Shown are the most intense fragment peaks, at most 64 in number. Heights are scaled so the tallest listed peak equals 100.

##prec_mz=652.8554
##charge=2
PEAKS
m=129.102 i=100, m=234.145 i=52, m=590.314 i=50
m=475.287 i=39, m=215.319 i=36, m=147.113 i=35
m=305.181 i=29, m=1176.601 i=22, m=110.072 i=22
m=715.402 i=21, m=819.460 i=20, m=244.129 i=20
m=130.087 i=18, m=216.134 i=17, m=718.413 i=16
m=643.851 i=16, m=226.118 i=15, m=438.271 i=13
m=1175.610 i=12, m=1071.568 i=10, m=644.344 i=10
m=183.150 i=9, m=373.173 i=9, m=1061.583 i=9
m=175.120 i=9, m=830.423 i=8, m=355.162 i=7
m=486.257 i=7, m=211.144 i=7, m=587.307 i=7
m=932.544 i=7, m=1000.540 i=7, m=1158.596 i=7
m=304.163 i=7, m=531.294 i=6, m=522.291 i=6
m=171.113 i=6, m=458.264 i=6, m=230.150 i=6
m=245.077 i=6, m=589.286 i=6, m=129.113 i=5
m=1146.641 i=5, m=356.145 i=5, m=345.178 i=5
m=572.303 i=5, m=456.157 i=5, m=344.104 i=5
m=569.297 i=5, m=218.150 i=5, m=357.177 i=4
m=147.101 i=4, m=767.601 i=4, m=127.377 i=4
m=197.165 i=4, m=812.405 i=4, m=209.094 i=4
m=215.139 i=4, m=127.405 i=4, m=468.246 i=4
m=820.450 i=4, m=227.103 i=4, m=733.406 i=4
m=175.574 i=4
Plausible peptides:
1) KDELTKN[Deamidated]GIASK: very high, 99%
Modified residues: deamidation on N7; Chemical formula: C55H97N15O21; Mass error: -1.6 ppm; Backbone bonds with an ion: 10 of 11; Species: Mus musculus; Order taken from the database: G8-I9
Annotated peaks:
ion	m/z
y1	147.113
y2	234.145
y3	305.181
y5	475.287
y6	590.314
y7	718.413
y8	819.460
y9	932.544
y10	1061.583
y10++	531.294
y11	1176.601
b2	244.129
b3	373.173
b4	486.257
b5	587.307
b6	715.402
b7	830.423
b9	1000.540
b10	1071.568
b11	1158.596
y1-H2O	129.102
y1-NH3	130.087
y5-NH3	458.264
y6-H2O	572.303
y10-H2O++	522.291
b2-H2O	226.118
b2-NH3	227.103
b3-H2O	355.162
b3-NH3	356.145
b4-H2O	468.246
b5-H2O	569.297
b7-H2O	812.405
a2	216.134
a3	345.178
precursor-H2O++	643.851
precursor-NH3++	644.344
int(GI)	171.113
int(LT)	215.139
int(TK)	230.150
int(DE)	245.077
int(N[Deamidated]GIA)	357.177

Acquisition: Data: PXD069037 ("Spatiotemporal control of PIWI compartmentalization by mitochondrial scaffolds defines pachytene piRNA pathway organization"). Derived from Mus musculus. Sample details: material: testis; genotype: wild type; time: adult; extract: immunoprecipitate. The proteins underwent trypsin digestion. Mass spectrometer: Q Exactive. The software merged each recognised isotope cluster into one peak at charge 1.